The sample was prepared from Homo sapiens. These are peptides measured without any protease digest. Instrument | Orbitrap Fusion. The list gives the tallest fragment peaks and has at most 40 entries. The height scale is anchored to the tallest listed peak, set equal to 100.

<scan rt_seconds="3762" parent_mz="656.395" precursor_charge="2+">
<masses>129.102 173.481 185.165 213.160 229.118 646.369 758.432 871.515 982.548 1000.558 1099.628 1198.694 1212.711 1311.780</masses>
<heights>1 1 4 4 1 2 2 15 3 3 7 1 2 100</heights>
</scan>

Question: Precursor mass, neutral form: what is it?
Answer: It is 1310.775 Da, since (m/z − 1.00728) × 2 gives that value.

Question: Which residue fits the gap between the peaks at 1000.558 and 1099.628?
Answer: The gap comes to 99.070. The residue that fits is valine (V), residue mass 99.068.

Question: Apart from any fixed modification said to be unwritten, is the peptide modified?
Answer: No, nothing to report.

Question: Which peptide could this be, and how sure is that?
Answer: VLVEPKTAWRL (confidence 99%)

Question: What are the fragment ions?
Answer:
m/z 185.165: a2
m/z 213.160: b2
m/z 646.369: y5
m/z 871.515: y7
m/z 982.548: y8-H2O
m/z 1000.558: y8
m/z 1099.628: y9
m/z 1212.711: y10
m/z 1311.780: p

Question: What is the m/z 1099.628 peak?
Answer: Peak m/z 1099.628 -> y9: the last 9 residues (VEPKTAWRL), charge 1+.

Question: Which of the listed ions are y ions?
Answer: y5, y7, y8, y9 and y10.